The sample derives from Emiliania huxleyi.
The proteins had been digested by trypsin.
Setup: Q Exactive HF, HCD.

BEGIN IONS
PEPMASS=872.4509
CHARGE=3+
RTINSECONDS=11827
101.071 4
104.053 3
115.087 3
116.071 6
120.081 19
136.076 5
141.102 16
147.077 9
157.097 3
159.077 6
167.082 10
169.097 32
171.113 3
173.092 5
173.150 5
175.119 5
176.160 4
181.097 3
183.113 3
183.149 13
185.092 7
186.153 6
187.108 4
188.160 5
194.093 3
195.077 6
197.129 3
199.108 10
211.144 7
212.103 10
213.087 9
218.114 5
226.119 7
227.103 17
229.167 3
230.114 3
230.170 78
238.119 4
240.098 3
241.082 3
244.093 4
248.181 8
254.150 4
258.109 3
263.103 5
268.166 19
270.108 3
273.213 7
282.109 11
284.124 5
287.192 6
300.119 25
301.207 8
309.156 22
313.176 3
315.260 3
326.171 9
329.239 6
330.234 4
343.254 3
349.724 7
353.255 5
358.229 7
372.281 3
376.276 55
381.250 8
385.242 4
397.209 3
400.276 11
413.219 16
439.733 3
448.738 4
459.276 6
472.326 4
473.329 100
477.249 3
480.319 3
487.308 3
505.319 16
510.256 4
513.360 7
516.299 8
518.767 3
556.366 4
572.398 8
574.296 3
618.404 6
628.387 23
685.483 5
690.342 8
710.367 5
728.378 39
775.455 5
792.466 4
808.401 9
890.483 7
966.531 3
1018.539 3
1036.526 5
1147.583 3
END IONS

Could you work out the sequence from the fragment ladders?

A precursor at m/z 872.4509 with charge 3+ means a neutral mass of 2614.331 Da.

y ladder as read from the C-terminus, with water plus a proton (19.018) as the base:
y1 376.276: +357.258 = K(+229.16)
y2 505.319: +129.043 = E
y3 618.404: +113.085 = L/I
y5 792.466: +174.062 = a mass that would fit S + S
y7 966.531: +174.065 = a mass that would fit S + S
From the final y ion to the full peptide (MH+): 1648.81 = a gap of unknown composition

The b ladder begins at 1.007 (a proton) and is read from the N-terminus:
b1 329.239: +328.232 = V with the terminal +229.16
b2 400.276: +71.037 = A
b3 513.360: +113.084 = L/I
b4 628.387: +115.027 = D
b5 775.455: +147.068 = F
b6 890.483: +115.028 = D
b7 1018.539: +128.056 = Q
b8 1147.583: +129.044 = E

b 1147.583 plus y 966.531 differs from the neutral mass plus two protons by 502.23 = a gap of unknown composition

Combined: (+229.16)-VALDFDQE[gap 502.23][gap 174.065][gap 174.062]LEK(+229.16). These steps give only the mass of each gap. Each L may be isoleucine.

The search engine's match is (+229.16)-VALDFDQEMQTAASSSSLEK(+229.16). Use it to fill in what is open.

MQTAA accounts for the 502.23 gap (calc. 502.221).
SS accounts for the 174.065 gap (calc. 174.064).
SS accounts for the 174.062 gap (calc. 174.064).
Whole peptide: calculated 2614.320 Da, measured 2614.331.

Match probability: 99%
Fragment ions: [(101.071, "immonium Q"), (104.053, "immonium M"), (120.081, "immonium F"), (230.170, "cleaved tag"), (329.239, "b1+"), (372.281, "a2+"), (376.276, "y1+"), (400.276, "b2+"), (487.308, "y2-H2O+"), (505.319, "y2+"), (513.360, "b3+"), (618.404, "y3+"), (628.387, "b4+"), (775.455, "b5+"), (792.466, "y5+"), (890.483, "b6+"), (966.531, "y7+"), (1018.539, "b7+"), (1147.583, "b8+")]